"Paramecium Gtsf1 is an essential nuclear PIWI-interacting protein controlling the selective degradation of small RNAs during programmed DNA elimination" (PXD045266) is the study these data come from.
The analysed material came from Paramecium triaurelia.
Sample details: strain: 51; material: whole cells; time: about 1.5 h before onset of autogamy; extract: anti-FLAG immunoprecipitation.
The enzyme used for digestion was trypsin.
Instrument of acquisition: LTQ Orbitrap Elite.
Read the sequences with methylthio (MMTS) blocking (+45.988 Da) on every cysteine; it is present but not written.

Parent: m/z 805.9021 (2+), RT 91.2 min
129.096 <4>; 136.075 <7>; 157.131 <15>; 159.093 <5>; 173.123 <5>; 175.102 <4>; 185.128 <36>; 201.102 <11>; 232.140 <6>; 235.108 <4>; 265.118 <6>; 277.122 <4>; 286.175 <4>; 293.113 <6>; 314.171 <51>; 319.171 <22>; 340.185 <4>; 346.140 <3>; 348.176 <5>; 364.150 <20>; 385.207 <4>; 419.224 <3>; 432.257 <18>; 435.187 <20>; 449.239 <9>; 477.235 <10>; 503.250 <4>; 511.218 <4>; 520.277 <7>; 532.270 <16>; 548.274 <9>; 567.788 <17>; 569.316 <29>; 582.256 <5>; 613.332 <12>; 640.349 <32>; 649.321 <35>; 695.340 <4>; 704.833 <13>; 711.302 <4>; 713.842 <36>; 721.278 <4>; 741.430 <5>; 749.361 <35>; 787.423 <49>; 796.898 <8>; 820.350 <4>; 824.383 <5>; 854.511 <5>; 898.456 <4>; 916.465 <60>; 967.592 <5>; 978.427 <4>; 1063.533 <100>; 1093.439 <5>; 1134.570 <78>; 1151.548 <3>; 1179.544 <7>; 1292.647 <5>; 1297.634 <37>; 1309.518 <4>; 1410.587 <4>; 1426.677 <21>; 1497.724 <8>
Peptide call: IAEYAFEFAHLSGR 65% or LAEYAFEFAHLSGR 35%
Observed mass: 1609.790 Da
Fragment matches (first sequence): imm. Y 136.075 | a2 157.131 | b2 185.128 | y2 232.140 | YA internal 235.108 | EY-CO internal 265.118 | a3 286.175 | EY internal 293.113 | b3 314.171 | y3 319.171 | AEY-H2O internal 346.140 | AEY internal 364.150 | y7-H2O++ 385.207 | y4 432.257 | AEYA internal 435.187 | a4 449.239 | b4 477.235 | EYAF internal 511.218 | a5 520.277 | y9++ 532.270 | b5 548.274 | y10++ 567.788 | y5 569.316 | y6 640.349 | y11++ 649.321 | b6 695.340 | y12-H2O++ 704.833 | y12++ 713.842 | y13++ 749.361 | y7 787.423 | prec-H2O++ 796.898 | b7 824.383 | y8-H2O 898.456 | y8 916.465 | y9 1063.533 | y10 1134.570 | a10 1151.548 | b10 1179.544 | y11 1297.634 | y12 1426.677 | y13 1497.724